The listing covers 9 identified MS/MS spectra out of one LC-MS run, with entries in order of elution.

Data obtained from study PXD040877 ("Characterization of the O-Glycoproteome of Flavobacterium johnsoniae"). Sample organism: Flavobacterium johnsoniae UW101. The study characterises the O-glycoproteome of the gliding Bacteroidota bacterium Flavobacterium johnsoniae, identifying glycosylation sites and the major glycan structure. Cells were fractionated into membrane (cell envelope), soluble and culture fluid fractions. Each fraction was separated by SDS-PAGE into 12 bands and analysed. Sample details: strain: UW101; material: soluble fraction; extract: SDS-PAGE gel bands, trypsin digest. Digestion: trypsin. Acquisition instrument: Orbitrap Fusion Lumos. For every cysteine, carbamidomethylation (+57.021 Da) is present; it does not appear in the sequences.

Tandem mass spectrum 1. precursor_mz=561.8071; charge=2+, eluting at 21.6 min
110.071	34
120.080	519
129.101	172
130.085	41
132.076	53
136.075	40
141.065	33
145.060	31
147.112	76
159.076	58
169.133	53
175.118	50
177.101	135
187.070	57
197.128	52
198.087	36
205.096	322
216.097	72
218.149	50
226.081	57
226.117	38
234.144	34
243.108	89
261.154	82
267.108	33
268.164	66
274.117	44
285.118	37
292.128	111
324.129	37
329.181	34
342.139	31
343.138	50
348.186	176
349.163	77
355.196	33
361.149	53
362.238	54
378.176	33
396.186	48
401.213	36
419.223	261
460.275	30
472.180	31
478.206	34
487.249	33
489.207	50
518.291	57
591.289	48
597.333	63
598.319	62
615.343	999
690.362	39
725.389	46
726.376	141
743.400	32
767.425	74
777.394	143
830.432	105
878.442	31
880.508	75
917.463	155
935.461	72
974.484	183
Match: NQIEYIKSK
Confidence: 0.90
Modified residues: none
From protein: Enoyl-[acyl-carrier-protein] reductase [NADH] (fabV, A5FE91)
Residues the ladder does not order: N1-Q2, E4-I6
Explained peaks: 129.10 (y1-18) | 130.09 (y1-17) | 136.08 (immonium Y) | 147.11 (y1) | 226.08 (b2-17) | 234.14 (y2) | 243.11 (b2) | 362.24 (y3) | 767.43 (y6) | 880.51 (y7)

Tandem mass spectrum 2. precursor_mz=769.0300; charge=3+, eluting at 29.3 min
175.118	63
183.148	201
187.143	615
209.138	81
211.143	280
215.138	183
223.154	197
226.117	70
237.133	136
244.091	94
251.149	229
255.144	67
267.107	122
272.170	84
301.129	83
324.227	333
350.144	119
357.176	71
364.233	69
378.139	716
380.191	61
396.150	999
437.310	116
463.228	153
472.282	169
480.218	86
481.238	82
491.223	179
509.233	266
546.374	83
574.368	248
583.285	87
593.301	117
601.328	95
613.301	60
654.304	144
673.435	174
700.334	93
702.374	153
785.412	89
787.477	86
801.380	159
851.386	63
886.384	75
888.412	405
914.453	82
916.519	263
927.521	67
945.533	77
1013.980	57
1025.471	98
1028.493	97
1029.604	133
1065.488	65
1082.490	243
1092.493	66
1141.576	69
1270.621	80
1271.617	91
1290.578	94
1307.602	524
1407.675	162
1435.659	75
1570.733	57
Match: TLFATHYHELNEM[+15.9949]TESLPR
Confidence: 0.90
Modified residues: oxidation on M13
From protein: DNA mismatch repair protein MutS (mutS, A5FJ63)
Residues the ladder does not order: T1-L2, F3-L10, N11-M13, S16-L17
Explained peaks: 175.12 (y1) | 187.14 (a2) | 215.14 (b2) | 255.14 (y2-17) | 272.17 (y2) | 472.28 (y4) | 601.33 (y5) | 702.37 (y6) | 785.41 (y7-64) | 914.45 (y8-64) | 1028.49 (y9-64) | 1082.49 (b9-18) | 1092.49 (y9) | 1141.58 (y10-64) | 1270.62 (y11-64) | 1271.62 (y11-64 13C) | 1407.68 (y12-64) | 1570.73 (y13-64)

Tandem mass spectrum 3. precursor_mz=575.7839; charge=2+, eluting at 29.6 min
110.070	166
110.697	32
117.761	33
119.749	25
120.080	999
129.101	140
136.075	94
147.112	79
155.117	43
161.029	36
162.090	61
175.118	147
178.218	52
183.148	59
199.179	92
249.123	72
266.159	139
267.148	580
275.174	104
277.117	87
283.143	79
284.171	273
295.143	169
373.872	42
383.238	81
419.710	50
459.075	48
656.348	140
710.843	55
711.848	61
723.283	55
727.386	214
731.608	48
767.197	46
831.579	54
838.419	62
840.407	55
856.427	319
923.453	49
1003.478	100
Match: FFEASWVHK
Confidence: 0.99
Modified residues: none
From protein: Candidate beta-xylosidase/alpha-L-arabinofuranosidase Glycoside hydrolase family 43 (Fjoh_1998, A5FIE7)
Residues the ladder does not order: S5-W6
Explained peaks: 110.07 (immonium H) | 120.08 (immonium F) | 129.10 (y1-18) | 147.11 (y1) | 249.12 (int. FE-28) | 266.16 (y2-18) | 267.15 (a2) | 277.12 (int. FE) | 284.17 (y2) | 295.14 (b2) | 383.24 (y3) | 419.71 (y7-18(2+)) | 656.35 (y5) | 727.39 (y6) | 838.42 (y7-18) | 856.43 (y7)

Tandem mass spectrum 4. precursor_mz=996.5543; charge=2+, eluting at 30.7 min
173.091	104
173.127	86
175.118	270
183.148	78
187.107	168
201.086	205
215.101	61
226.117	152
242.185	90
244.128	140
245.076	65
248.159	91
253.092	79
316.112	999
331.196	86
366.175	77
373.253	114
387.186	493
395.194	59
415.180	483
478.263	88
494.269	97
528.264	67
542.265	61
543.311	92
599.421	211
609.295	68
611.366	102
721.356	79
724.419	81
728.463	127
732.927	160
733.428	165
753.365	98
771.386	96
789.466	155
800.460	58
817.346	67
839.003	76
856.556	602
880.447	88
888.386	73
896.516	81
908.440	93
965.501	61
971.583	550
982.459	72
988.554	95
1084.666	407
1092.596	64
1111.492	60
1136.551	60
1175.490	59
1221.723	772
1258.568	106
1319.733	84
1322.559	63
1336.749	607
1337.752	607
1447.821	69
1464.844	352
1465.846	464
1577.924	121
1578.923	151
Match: AEDVIKDHIDKELIVVR
Confidence: 0.99
Modified residues: none
From protein: Cystathionine beta-synthase (Fjoh_1927, A5FIK4)
Residues the ladder does not order: A1-E2
Explained peaks: 173.09 (a2) | 175.12 (y1) | 187.11 (int. DV-28) | 201.09 (b2) | 215.10 (int. DV) | 242.19 (int. IK) | 244.13 (int. KD) | 245.08 (int. ED) | 253.09 (int. DH) | 316.11 (b3) | 366.18 (int. DHI) | 373.25 (y3) | 387.19 (a4) | 415.18 (b4) | 494.27 (int. IKDH) | 528.26 (b5) | 599.42 (y5) | 611.37 (y10(2+)) | 724.42 (y12-17(2+)) | 728.46 (y6) | 732.93 (y12(2+)) | 733.43 (y12(2+) 13C) | 771.39 (b7) | 789.47 (y13(2+)) | 839.00 (y14(2+)) | 856.56 (y7) | 880.45 (a8) | 896.52 (y15(2+)) | 908.44 (b8) | 971.58 (y8) | 1084.67 (y9) | 1136.55 (b10) | 1221.72 (y10) | 1319.73 (y11-17) | 1336.75 (y11) | 1337.75 (y11 13C) | 1447.82 (y12-17) | 1464.84 (y12) | 1465.85 (y12 13C) | 1577.92 (y13) | 1578.92 (y13 13C)

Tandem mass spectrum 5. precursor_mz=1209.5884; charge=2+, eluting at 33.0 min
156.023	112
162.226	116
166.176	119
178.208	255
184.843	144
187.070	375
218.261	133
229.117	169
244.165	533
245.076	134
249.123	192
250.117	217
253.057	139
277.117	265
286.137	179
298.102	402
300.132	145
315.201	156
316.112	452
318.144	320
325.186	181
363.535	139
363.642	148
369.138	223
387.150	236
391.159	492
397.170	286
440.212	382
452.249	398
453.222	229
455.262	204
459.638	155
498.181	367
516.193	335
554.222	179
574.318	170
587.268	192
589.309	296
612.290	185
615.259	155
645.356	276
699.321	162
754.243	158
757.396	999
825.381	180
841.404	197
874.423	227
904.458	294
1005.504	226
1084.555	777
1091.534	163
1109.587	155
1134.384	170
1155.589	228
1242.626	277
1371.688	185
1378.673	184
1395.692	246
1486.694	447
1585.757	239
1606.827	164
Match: FENYKNQVLNYTFPAHFTGK
Confidence: 0.90
Modified residues: none
From protein: Phosphoribosylformylglycinamidine synthase (purL, A5FAQ1)
Residues the ladder does not order: F1-E2, K5-V8, L9-Y11, P14-A15, F17-K20
Explained peaks: 249.12 (a2) | 277.12 (b2) | 391.16 (b3) | 452.25 (y4) | 453.22 (int. FPAH) | 455.26 (int. NQVL) | 554.22 (b4) | 589.31 (y5) | 757.40 (y7) | 904.46 (y8) | 1005.50 (y9) | 1378.67 (y12-17) | 1395.69 (y12)

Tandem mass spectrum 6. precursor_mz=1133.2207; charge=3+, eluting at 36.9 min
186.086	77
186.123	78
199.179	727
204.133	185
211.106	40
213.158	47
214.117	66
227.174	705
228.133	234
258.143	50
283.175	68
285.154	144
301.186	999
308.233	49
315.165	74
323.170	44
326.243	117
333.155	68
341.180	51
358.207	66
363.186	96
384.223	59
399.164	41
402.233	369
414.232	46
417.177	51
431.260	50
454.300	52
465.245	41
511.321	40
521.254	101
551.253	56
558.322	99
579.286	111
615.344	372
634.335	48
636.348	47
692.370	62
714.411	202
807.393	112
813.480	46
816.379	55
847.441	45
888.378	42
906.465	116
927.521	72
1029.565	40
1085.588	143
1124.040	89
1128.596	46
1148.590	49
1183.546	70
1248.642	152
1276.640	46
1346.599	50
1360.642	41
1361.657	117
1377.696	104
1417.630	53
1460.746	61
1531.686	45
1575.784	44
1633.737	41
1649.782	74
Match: IIVQGFTGSEGTFHASQM[+15.9949]IEYGTNVVGGVTPGK
Confidence: 0.90
Modified residues: oxidation on M18
From protein: Succinate--CoA ligase [ADP-forming] subunit alpha (sucD, A5FFV4)
Residues the ladder does not order: F6-I19, G22-T23, G28-V29, G32-K33
Explained peaks: 186.09 (int. QG) | 186.12 (y2-18) | 199.18 (a2) | 204.13 (y2) | 213.16 (int. IV) | 214.12 (int. NV) | 227.17 (b2) | 228.13 (int. VQ) | 258.14 (int. GVT) | 283.18 (y3-18) | 285.15 (int. VQG) | 301.19 (y3) | 308.23 (b3-18) | 315.17 (int. TNV) | 326.24 (b3) | 333.16 (int. QGF) | 384.22 (y4-18) | 402.23 (y4) | 414.23 (int. TNVV) | 454.30 (b4) | 511.32 (b5) | 558.32 (y6) | 615.34 (y7) | 714.41 (y8) | 813.48 (y9) | 927.52 (y10) | 1085.59 (y12) | 1248.64 (y13) | 1377.70 (y14)

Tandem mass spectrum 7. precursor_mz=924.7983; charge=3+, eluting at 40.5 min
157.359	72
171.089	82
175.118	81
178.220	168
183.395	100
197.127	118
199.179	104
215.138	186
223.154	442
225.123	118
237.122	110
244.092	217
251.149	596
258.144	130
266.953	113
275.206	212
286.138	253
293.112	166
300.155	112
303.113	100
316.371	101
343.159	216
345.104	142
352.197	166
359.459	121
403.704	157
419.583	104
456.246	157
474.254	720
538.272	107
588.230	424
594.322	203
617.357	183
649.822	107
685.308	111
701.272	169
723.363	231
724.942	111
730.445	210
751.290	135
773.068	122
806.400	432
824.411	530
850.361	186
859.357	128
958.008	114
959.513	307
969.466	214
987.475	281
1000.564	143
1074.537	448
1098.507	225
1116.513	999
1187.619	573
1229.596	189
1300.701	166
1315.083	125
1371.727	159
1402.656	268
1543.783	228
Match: HLTIEETYELGDAILDNDLNEVKK
Confidence: 0.99
Modified residues: none
From protein: Nucleoside triphosphate pyrophosphohydrolase (mazG, A5FGV7)
Residues the ladder does not order: H1-L2, I4-E5, G11-D12, N17-D18, N20-V22
Explained peaks: 197.13 (int. LT-18) | 215.14 (int. LT) | 223.15 (a2) | 244.09 (int. NE) | 251.15 (b2) | 275.21 (y2) | 286.14 (int. LGD) | 293.11 (int. YE) | 300.16 (int. ELG) | 343.16 (int. LDN) | 345.10 (int. DND) | 352.20 (b3) | 403.70 (b7-18(2+)) | 456.25 (int. ILDN) | 594.32 (b5) | 617.36 (y5) | 723.36 (b6) | 730.45 (y6) | 806.40 (b7-18) | 824.41 (b7) | 959.51 (y8) | 969.47 (b8-18) | 987.48 (b8) | 1074.54 (y9) | 1098.51 (b9-18) | 1116.51 (b9) | 1187.62 (y10) | 1229.60 (b10) | 1300.70 (y11) | 1371.73 (y12) | 1543.78 (y14)

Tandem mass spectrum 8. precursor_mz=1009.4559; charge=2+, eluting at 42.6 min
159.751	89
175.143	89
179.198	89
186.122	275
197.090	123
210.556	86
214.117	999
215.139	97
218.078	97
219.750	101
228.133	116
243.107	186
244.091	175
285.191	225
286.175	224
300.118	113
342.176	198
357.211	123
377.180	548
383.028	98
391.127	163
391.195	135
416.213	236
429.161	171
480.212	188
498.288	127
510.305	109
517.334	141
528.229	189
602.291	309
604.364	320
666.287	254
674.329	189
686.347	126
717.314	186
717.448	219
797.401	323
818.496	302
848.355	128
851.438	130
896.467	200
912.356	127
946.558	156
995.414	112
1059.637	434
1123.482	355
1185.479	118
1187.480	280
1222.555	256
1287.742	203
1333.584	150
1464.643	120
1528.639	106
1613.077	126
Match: VNYINQVGAFMDWGM[+15.9949]EK
Confidence: 0.90
Modified residues: oxidation on M15
From protein: S1 motif domain-containing protein (Fjoh_2783, A5FG69)
Residues the ladder does not order: V1-N2, N5-V7, G8-F10, M11-D12, G14-K17
Explained peaks: 186.12 (a2) | 197.09 (b2-17) | 214.12 (b2) | 228.13 (int. VGA) | 342.18 (int. NQV) | 377.18 (b3) | 391.20 (int. NYI) | 416.21 (y4-64) | 480.21 (y4) | 602.29 (y5-64) | 666.29 (y5) | 717.31 (y6-64) | 848.36 (y7-64) | 912.36 (y7) | 1123.48 (y10-64) | 1187.48 (y10) | 1222.56 (y11-64) | 1464.64 (y13-64) | 1528.64 (y13)

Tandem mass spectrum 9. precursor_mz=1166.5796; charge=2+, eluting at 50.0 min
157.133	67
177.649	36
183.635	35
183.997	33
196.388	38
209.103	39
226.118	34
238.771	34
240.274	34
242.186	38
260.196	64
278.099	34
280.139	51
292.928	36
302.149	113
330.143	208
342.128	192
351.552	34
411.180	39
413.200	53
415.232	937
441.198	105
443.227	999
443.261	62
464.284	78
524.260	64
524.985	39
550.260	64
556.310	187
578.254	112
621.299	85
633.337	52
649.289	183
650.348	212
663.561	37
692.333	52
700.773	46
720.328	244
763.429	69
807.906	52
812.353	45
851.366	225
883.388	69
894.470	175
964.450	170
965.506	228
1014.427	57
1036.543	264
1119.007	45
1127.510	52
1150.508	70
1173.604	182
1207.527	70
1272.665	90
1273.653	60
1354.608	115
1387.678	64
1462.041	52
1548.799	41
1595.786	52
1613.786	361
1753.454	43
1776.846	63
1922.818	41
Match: [-17.0265]-QFAILYPEDVHAAMIGEGFLK
Confidence: 0.99
Modified residues: cyclisation to pyroglutamate on the N-terminus
From protein: YhcH/YjgK/YiaL family protein (Fjoh_4189, A5FC69)
Residues the ladder does not order: Q1-A3, P7-D9, G16-E17, G18-F19, L20-K21
Explained peaks: 209.10 (int. HA) | 242.19 (y2-18) | 260.20 (y2) | 280.14 (int. HAA) | 302.15 (a3) | 330.14 (b3) | 342.13 (int. PED) | 411.18 (int. HAAM) | 415.23 (a4) | 441.20 (int. PEDV) | 443.23 (b4) | 464.28 (y4) | 556.31 (b5) | 578.25 (int. PEDVH) | 649.29 (int. PEDVHA) | 650.35 (y6) | 763.43 (y7) | 894.47 (y8) | 965.51 (y9) | 1036.54 (y10) | 1173.60 (y11) | 1272.67 (y12) | 1595.79 (y15-18) | 1613.79 (y15) | 1776.85 (y16)